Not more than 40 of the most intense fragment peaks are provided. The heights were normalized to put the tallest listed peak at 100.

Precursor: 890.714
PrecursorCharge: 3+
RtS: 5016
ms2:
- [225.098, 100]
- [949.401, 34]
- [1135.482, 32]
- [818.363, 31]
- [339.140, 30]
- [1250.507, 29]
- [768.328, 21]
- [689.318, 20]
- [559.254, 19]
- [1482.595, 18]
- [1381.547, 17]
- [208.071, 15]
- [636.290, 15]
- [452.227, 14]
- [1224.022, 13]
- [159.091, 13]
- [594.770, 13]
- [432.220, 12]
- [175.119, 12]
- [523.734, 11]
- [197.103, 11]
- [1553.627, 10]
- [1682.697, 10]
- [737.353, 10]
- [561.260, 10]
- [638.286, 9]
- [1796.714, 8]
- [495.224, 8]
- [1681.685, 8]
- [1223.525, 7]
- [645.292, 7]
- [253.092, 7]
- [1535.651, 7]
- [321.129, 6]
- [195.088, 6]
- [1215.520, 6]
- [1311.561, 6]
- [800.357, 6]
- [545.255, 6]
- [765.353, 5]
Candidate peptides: {"SHNIGEVHDGAATMDWMEQEQER": 0.99}
Molecular formula: C109H164N34O41S2; Bonds covered: 19 of 22; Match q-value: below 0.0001; Protein match: Elongation factor G (fusA, Q5LMR4); Organism: Ruegeria pomeroyi; Observed mass: 2669.120 Da; Order taken from the database: S1-H2, G5-E6, Q21-E22
Ion assignments: 225.10 (b2), 949.40 (y7), 1135.48 (y8), 818.36 (y6), 339.14 (b3), 1250.51 (y9), 768.33 (b15++), 689.32 (y5), 559.25 (b11++), 1482.60 (y11), 1381.55 (y10), 636.29 (b13-H2O++), 452.23 (b4), 1224.02 (y21++ 13C), 159.09 (immonium W), 594.77 (b12++), 432.22 (y3), 175.12 (y1), 523.73 (b10++), 197.10 (a2), 1553.63 (y12), 1682.70 (y14 13C), 737.35 (b7), 561.26 (y4), 638.29 (b6), 1796.71 (y15), 495.22 (b9++), 1681.69 (y14), 1223.53 (y21++), 645.29 (b13++), 253.09 (HD internal), 1535.65 (b15), 321.13 (b3-H2O), 800.36 (y6-H2O)

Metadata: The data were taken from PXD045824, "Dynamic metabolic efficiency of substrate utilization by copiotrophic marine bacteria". The study's record names Alteromonas macleodii and Ruegeria pomeroyi DSS-3. Experimental condition: strain: DSS-3; material: cells; medium: acetate. The digestion used trypsin. What were the spectra measured on? Orbitrap Fusion.